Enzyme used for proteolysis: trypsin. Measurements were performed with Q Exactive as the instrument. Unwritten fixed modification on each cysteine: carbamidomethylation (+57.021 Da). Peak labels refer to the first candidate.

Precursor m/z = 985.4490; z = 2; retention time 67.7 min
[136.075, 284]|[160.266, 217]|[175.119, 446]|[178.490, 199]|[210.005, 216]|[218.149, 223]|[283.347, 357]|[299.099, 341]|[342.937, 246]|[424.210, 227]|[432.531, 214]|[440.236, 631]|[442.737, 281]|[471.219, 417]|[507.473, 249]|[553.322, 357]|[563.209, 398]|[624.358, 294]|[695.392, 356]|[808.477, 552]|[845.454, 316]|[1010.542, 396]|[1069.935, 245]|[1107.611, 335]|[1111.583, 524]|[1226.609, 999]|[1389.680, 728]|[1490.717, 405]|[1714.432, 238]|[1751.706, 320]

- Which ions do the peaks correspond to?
  y1 (175.119); y3 (440.236); y4 (553.322); y5 (624.358); y6 (695.392); y7 (808.477); y9 (1010.542); y10 (1111.583); y11 (1226.609); y12 (1389.680); y13 (1490.717); b4-H2O (299.099); b6-H2O (563.209); imm. Y (136.075)

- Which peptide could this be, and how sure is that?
  SDGGYTYDTSDLAALHQR
Posterior probability: 99%
Alternatives: -